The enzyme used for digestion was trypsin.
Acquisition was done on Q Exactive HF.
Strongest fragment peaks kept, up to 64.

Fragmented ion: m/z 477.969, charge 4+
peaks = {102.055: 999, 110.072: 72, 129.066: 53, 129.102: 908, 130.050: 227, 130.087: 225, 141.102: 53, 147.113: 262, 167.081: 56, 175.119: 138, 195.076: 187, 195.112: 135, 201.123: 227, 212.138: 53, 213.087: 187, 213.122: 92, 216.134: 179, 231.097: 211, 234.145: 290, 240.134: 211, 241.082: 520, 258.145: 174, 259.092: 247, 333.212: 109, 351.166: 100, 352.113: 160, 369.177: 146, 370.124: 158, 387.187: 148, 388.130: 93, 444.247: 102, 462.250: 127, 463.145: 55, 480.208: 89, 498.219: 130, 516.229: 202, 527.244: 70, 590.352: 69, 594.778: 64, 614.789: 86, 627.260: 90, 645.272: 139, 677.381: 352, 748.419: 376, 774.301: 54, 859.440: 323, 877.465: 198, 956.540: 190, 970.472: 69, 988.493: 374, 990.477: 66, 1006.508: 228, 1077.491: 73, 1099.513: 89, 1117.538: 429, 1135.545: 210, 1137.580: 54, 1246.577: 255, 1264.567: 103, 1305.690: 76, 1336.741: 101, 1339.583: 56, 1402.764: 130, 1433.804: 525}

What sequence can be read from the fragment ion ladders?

The uncharged mass of the precursor at m/z 477.969 (4+) is 1907.847 Da.

Starting from water plus a proton (19.018), the y series reads from the C-terminus:
y1 147.113: +128.095 = K
y2 234.145: +87.032 = S
y3 333.212: +99.067 = V
y5 590.352: +257.140 = a mass that would fit E + K, or R + T
y6 677.381: +87.029 = S
y7 748.419: +71.038 = A
y8 877.465: +129.046 = E
y9 1006.508: +129.043 = E
y10 1135.545: +129.037 = E
Last y -> MH+ (whole peptide): 773.31 = a stretch of undetermined residues

Stepping through the b ions from the N-terminus, beginning from a proton (1.007):
b2 258.145: +257.138 = a mass that would fit E + K, or R + T
b3 387.187: +129.042 = E
b4 516.229: +129.042 = E
b5 645.272: +129.043 = E

The complement of y 1135.545 lies 129.04 from b 645.272: E

Together the steps give [257.138 Da]EEEEEEEAS[257.140 Da]VSK, with each open stretch written as its mass.

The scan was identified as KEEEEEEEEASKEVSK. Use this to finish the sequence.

The gap of 257.138 is KE, calculated 257.138.
The gap of 257.140 is KE, calculated 257.138.
The whole peptide comes to 1907.848 Da, against 1907.847 measured.

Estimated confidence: 0.99
Fragment annotation: 102.055 Imm-E; 129.102 y1-H2O; 130.087 y1-NH3; 147.113 y1; 216.134 y2-H2O; 231.097 int EE-CO; 234.145 y2; 240.134 b2-H2O; 241.082 int EE-H2O; 258.145 b2; 259.092 int EE; 333.212 y3; 369.177 b3-H2O; 387.187 b3; 444.247 y4-H2O; 498.219 b4-H2O; 516.229 b4; 590.352 y5; 627.260 b5-H2O; 645.272 b5; 677.381 y6; 748.419 y7; 877.465 y8; 988.493 y9-H2O; 1006.508 y9; 1117.538 y10-H2O; 1135.545 y10; 1246.577 y11-H2O